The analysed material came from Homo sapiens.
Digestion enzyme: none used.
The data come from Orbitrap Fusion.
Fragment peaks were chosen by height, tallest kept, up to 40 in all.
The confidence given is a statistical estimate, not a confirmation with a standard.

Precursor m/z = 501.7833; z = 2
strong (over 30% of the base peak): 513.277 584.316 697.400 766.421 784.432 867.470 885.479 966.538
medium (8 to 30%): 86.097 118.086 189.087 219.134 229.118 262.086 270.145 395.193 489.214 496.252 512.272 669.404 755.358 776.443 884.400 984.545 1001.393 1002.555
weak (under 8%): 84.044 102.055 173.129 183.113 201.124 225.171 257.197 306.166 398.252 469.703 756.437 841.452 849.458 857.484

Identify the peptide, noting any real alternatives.
RIQDALSTV
How sure: 99%
Competing matches: none found

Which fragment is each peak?
84.044 is Q-NH3 immonium; 86.097 is L/I immonium; 118.086 is y1; 189.087 is int(ST); 201.124 is y2-H2O; 219.134 is y2; 306.166 is y3; 398.252 is b3; 496.252 is b4-NH3; 513.277 is b4; 584.316 is b5; 669.404 is a6; 697.400 is b6; 756.437 is a7; 766.421 is b7-H2O; 784.432 is b7; 857.484 is a8; 867.470 is b8-H2O; 885.479 is b8; 1002.555 is parent

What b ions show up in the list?
b3, b4, b5, b6, b7 and b8.